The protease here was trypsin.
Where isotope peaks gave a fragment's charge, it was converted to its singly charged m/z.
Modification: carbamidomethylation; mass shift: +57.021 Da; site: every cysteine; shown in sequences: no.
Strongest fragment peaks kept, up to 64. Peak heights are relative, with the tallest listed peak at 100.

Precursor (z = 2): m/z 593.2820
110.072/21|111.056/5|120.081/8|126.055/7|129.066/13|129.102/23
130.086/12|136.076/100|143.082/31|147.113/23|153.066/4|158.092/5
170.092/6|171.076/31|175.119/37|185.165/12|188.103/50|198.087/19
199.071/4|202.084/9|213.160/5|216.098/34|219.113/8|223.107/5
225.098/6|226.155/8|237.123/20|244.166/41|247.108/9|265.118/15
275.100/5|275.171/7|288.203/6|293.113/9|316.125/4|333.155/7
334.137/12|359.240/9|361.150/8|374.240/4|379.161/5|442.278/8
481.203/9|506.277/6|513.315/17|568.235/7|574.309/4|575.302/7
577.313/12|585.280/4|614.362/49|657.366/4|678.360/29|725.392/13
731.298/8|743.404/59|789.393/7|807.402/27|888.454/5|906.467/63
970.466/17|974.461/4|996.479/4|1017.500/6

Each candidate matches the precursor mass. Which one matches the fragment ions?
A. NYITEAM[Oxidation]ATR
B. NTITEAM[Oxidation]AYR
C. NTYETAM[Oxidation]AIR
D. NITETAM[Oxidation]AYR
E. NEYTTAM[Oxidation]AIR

C, sequence NTYETAM[Oxidation]AIR. A count of matched b and y ions gives 1 for A, 3 for B, 10 for C, 1 for D and 6 for E.

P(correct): 99%
Fragment matches: Y immonium (136.076) | y8-CH4SO (906.467) | y7-CH4SO (743.404) | a2 (188.103) | y6-CH4SO (614.362) | y1 (175.119) | b2 (216.098) | y6 (678.360) | y7 (807.402) | b2-H2O (198.087) | y8 (970.466) | y5-CH4SO (513.315) | y5 (577.313) | y3 (359.240) | b3-H2O (361.150) | y4-CH4SO (442.278) | y7-H2O (789.393) | y4 (506.277) | y2 (288.203) | y1-NH3 (158.092) | b3 (379.161) | b2-NH3 (199.071)